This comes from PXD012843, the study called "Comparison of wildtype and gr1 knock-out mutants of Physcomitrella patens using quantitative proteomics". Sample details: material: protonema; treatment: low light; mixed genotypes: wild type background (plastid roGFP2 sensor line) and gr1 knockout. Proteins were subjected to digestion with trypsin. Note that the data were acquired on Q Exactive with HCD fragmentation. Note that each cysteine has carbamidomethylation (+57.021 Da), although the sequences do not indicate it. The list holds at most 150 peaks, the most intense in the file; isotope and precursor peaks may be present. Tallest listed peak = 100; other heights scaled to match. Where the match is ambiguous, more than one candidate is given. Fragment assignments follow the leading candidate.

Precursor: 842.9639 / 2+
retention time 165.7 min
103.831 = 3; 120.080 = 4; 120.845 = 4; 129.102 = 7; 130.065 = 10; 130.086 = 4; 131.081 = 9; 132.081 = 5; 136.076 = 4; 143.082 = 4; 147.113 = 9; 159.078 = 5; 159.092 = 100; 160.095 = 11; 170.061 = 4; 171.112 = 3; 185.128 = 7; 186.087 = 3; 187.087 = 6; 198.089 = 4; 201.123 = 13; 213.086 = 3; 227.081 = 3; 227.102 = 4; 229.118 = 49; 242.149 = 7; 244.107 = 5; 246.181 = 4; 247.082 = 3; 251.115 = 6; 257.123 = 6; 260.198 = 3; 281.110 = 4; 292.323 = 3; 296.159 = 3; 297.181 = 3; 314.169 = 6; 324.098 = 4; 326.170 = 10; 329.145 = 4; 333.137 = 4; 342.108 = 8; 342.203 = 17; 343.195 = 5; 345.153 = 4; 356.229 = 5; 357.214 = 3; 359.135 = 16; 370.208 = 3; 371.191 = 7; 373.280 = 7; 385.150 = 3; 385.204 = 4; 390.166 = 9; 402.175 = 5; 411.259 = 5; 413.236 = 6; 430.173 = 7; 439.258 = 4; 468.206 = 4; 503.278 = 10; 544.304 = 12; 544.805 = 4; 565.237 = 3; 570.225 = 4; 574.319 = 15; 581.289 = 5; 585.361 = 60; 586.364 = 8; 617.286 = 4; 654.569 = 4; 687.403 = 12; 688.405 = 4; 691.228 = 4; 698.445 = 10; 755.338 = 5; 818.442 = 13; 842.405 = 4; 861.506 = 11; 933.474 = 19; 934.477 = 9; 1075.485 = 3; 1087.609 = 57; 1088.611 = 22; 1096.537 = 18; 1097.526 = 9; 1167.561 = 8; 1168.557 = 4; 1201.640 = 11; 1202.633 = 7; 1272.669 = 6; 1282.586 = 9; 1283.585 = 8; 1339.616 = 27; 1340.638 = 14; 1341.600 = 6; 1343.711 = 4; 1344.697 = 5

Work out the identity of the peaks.
* 147.113 = y1 +K
* 260.198 = y2 +L
* 373.280 = y3 +L
* 585.361 = y5 +PD
* 698.445 = y6 +I
* 861.506 = y7 +Y
* 1087.609 = y9 +PE
* 544.304 = y9^2+
* 1201.640 = y10 +N
* 1272.669 = y11 +A
* 1343.711 = y12 +A
* 229.118 = b2 +VE
* 342.203 = b3 +I
* 413.236 = b4 +A
* 129.102 = y1-H2O
* 130.086 = y1-NH3
* 581.289 = b6-NH3
* 201.123 = a2
* 257.123 = int. AAN
* 296.159 = int. EIA-H2O
* 314.169 = int. EIA
* 326.170 = int. IPD
* 370.208 = int. IAAN
* 385.204 = int. EIAA
* 390.166 = int. PEY
* 439.258 = int. IPDL
* 136.076 = immonium Y
* 544.805 = y9^2+ isotope
* 586.364 = y5 isotope
* 1088.611 = y9 isotope
* 1202.633 = y10 isotope

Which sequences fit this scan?
1. VEIAANPEYIPDLLK (prob. 0.99)
Further peaks fit a co-eluting peptide: SAWGDAYDMLAEQVK, charge 2, m/z 842.39; its peaks: y2 246.181, b3 345.153, b4 402.175, y4 503.278, y5 574.319, y6 687.403, y7 818.442, y8 933.474, y9 1096.537, y12 1339.616